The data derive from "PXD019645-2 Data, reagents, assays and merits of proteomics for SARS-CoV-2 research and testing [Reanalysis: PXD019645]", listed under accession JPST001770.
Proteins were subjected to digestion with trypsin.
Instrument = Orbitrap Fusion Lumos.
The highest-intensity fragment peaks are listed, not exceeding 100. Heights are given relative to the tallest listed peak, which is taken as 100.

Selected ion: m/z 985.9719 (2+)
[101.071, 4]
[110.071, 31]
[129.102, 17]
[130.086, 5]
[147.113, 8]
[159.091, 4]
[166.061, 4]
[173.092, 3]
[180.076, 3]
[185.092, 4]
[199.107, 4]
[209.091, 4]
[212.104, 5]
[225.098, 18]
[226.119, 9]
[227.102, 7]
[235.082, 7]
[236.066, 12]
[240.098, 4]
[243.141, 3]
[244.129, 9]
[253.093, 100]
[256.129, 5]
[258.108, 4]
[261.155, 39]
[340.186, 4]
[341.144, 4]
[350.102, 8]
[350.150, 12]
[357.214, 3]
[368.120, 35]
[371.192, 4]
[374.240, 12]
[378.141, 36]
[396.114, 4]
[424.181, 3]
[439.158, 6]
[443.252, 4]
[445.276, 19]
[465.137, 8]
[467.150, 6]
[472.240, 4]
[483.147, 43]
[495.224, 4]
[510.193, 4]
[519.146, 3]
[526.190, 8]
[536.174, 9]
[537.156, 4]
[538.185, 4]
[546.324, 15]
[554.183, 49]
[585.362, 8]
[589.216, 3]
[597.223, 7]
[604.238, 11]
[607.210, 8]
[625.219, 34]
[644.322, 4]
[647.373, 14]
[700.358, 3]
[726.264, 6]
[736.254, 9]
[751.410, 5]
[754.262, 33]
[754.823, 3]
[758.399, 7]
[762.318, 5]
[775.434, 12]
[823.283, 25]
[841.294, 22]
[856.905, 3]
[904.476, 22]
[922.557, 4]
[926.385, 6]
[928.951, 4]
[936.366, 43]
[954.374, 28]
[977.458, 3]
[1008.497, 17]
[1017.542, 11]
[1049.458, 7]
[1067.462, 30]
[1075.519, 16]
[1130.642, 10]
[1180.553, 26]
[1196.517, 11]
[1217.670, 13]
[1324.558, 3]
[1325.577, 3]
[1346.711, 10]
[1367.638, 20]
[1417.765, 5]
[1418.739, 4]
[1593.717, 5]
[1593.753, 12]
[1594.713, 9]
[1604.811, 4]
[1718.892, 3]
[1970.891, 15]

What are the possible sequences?
DHDDAAESLIEQTTALNK
Estimated confidence: 99%
Other contenders: none

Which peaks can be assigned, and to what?
y1+ = 147.113 | y2+ = 261.155 | y3+ = 374.240 | y4+ = 445.276 | y5+ = 546.324 | y6+ = 647.373 | y7+ = 775.434 | y8+ = 904.476 | y10+ = 1130.642 | y11+ = 1217.670 | y12+ = 1346.711 | b2+ = 253.093 | b3+ = 368.120 | b4+ = 483.147 | b5+ = 554.183 | b6+ = 625.219 | b7+ = 754.262 | b8+ = 841.294 | b9+ = 954.374 | b10+ = 1067.462 | b12+ = 1324.558 | y1-H2O+ = 129.102 | y1-NH3+ = 130.086 | y2-NH3+ = 244.129 | y3-NH3+ = 357.214 | y7-NH3+ = 758.399 | b2-H2O+ = 235.082 | b4-H2O+ = 465.137 | b5-H2O+ = 536.174 | b6-H2O+ = 607.210 | b7-H2O+ = 736.254 | b8-H2O+ = 823.283 | b9-H2O+ = 936.366 | b10-H2O+ = 1049.458 | b14-H2O++ = 754.823 | a2+ = 225.098 | a5+ = 526.190 | a6+ = 597.223 | a7+ = 726.264 | a9+ = 926.385 | precursor-NH3++ = 977.458 | internal TA = 173.092 | internal EQ-H2O = 240.098 | internal EQ = 258.108 | internal IEQ = 371.192 | internal HDDA = 439.158 | internal ESLI = 443.252 | internal IEQT = 472.240 | imm. Q = 101.071 | imm. H = 110.071

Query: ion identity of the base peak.
Peak at m/z 253.093, assigned b2+: the first 2 residues (DH), charge 1+.

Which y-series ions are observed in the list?
y1, y2, y3, y4, y5, y6, y7, y8, y10, y11 and y12.